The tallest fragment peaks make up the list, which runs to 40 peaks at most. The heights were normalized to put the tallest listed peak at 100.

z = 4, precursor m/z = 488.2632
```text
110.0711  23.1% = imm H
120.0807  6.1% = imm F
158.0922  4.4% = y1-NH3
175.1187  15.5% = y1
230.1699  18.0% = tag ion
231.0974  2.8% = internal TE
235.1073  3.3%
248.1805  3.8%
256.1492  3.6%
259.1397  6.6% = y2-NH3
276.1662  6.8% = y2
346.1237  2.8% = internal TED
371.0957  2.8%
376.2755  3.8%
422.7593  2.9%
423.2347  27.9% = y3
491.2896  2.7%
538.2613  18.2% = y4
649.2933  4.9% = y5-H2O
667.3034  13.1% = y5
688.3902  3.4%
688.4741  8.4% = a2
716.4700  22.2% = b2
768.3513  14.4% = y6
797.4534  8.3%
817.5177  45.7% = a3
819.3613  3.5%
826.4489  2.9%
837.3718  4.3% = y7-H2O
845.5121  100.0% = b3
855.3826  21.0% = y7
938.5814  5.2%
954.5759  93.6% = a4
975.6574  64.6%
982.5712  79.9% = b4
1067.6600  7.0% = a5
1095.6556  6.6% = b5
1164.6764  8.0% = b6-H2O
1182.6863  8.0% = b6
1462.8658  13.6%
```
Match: [+229.1629]-K[+229.1629]EEHLSTEDFTR [0.99]
Formula: C79[13C]8H138N20[15N]2O28; Monoisotopic mass: 1949.0260 Da; Error: -1.2 ppm; Matched intensity: 82%; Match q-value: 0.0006; Protein's organism: Mus musculus; Measured neutral mass: 1949.024 Da

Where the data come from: Source species: Mus musculus. Experimental condition: strain: C57BL/6J; genotype: wild type. Digestion of the proteins employed trypsin. Run on Orbitrap Fusion Lumos.